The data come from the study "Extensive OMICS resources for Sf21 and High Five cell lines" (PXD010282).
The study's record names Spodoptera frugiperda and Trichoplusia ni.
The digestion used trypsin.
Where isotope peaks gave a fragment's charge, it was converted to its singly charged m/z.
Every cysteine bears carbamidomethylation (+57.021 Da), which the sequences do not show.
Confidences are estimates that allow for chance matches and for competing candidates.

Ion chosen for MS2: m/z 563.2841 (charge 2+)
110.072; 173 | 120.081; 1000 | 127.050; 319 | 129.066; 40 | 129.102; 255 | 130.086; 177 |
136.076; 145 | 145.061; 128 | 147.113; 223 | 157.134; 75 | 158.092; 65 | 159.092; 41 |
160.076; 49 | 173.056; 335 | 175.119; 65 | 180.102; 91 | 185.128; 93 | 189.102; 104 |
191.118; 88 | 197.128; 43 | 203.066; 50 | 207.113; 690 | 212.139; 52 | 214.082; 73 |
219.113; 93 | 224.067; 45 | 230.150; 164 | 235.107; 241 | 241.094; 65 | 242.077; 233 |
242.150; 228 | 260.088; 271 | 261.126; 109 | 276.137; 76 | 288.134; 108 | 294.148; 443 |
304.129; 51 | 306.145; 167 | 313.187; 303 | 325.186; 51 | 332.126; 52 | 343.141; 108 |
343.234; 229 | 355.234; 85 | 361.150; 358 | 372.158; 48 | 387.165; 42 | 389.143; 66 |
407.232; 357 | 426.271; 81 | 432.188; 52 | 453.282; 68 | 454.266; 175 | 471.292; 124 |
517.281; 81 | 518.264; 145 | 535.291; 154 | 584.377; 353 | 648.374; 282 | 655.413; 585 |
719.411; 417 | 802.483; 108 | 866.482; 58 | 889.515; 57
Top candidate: GDSFALQLM(ox)K, near certain, 99%
Modifications: oxidation on M9; Chemical formula: C49H80N12O16S; Calculated monoisotopic mass: 1124.5536 Da; Precursor error: +0.0 ppm; Explained intensity: 64%; Precursor neutral mass: 1124.554 Da; Residues the ladder does not order: G1-D2
Identified fragments: 120.081 is F immonium; 655.413 is y6-CH4SO+; 294.148 is y2+; 719.411 is y6+; 407.232 is y3+; 584.377 is y5-CH4SO+; 173.056 is b2+; 313.187 is internal ALQ; 648.374 is y5+; 260.088 is b3+; 129.102 is y1-H2O+; 242.077 is b3-H2O+; 343.234 is y3-CH4SO+; 147.113 is y1+; 130.086 is y1-NH3+; 306.145 is internal SFA; 230.150 is y2-CH4SO+; 535.291 is y4+; 518.264 is y4-NH3+; 145.061 is a2+; 471.292 is y4-CH4SO+; 802.483 is y7-CH4SO+; 288.134 is internal SFA-H2O; 355.234 is internal LQL; 426.271 is internal ALQL; 517.281 is y4-H2O+; 276.137 is y2-H2O+; 389.143 is b4-H2O+; 866.482 is y7+; 889.515 is y8-CH4SO+